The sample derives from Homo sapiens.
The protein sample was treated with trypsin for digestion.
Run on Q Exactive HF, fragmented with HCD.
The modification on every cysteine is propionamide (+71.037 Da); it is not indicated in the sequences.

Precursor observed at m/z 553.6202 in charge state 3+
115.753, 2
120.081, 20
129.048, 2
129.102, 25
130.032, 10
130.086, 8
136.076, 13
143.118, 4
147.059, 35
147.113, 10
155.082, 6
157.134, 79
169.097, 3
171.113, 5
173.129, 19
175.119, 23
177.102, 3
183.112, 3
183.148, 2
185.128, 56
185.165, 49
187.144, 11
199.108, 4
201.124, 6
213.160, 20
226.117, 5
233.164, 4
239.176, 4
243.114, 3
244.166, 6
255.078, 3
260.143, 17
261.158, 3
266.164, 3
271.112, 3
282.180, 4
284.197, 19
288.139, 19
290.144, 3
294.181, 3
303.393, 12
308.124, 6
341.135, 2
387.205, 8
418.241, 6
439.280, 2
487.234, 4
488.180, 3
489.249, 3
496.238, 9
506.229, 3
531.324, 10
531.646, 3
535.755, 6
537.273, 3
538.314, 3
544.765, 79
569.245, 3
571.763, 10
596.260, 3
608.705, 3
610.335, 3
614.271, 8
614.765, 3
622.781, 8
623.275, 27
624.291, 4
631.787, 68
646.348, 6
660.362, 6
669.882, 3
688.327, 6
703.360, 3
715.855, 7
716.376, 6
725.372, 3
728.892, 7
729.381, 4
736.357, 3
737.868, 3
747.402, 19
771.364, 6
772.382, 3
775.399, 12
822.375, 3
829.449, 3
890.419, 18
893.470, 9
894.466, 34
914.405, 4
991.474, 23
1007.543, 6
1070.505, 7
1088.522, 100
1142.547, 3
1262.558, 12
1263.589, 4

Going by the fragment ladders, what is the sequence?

At charge 3+, a precursor m/z of 553.6202 gives a neutral mass of 1657.839 Da.

y series, reading in from the C-terminus, initial value water plus a proton (19.018):
y1 175.119: +156.101 = R
y2 290.144: +115.025 = D
y3 418.241: +128.097 = K
y4 531.324: +113.083 = L/I
y5 646.348: +115.024 = D
y6 775.399: +129.051 = E
y7 890.419: +115.020 = D
y8 991.474: +101.055 = T
y9 1088.522: +97.048 = P
y10 1262.558: +174.036 = C(+71.04)
Subtracting the last y ion from MH+: 396.29 = an unread stretch

b ladder from the N-terminus, baseline proton = 1.007:
b2 185.128: +184.121 = a gap consistent with A + L/I
b3 284.197: +99.069 = V

b 284.197 plus y 1262.558 differs from the neutral mass plus two protons by 113.10 = L/I

Result: [gap 184.121]VLCPTDEDLKDR, incomplete where a mass is shown. L stands for leucine or isoleucine, which have the same mass.

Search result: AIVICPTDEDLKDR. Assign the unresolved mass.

The gap of 184.121 is AI, calculated 184.121.
The whole peptide comes to 1657.835 Da, against 1657.839 measured.

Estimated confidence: 0.99
Peak assignments: 157.134 a2; 171.113 PT-CO internal; 175.119 y1; 185.128 b2; 185.165 IV-CO internal; 199.108 PT internal; 213.160 IV internal; 260.143 IC-CO internal; 266.164 y4²⁺; 284.197 b3; 288.139 IC internal; 290.144 y2; 387.205 VIC internal; 418.241 y3; 487.234 y8-H2O²⁺; 488.180 CPTD internal; 496.238 y8²⁺; 531.324 y4; 535.755 y9-H2O²⁺; 544.765 y9²⁺; 622.781 y10-H2O²⁺; 623.275 y10-NH3²⁺; 631.787 y10²⁺; 646.348 y5; 688.327 y11²⁺; 737.868 y12²⁺; 775.399 y6; 890.419 y7; 991.474 y8; 1070.505 y9-H2O; 1088.522 y9; 1262.558 y10